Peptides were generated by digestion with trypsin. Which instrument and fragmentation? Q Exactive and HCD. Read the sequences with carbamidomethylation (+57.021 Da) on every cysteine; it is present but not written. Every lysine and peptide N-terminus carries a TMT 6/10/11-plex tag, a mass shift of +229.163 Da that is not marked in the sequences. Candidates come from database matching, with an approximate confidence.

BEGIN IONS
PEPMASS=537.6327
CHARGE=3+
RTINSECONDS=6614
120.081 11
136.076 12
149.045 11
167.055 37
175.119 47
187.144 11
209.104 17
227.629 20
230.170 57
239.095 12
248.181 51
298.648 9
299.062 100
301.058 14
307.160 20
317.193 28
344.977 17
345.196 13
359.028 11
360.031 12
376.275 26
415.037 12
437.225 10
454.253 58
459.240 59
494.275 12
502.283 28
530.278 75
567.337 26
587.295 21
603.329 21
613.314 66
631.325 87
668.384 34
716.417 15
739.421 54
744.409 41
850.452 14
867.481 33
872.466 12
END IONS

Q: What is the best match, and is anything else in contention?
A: DNATLQATLHAAR
How sure: 99%
Other possibilities: none in contention

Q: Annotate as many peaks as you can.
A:
  175.119 y1
  317.193 y3
  454.253 y4
  227.629 y4++
  567.337 y5
  668.384 y6
  739.421 y7
  867.481 y8
  345.196 b1
  459.240 b2
  530.278 b3
  631.325 b4
  744.409 b5
  872.466 b6
  437.225 y4-NH3
  850.452 y8-NH3
  613.314 b4-H2O
  502.283 a3
  603.329 a4
  716.417 a5
  209.104 int HA
  230.170 whole tag

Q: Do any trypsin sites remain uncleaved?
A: There are none.

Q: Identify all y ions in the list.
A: y1, y3, y4, y5, y6, y7 and y8.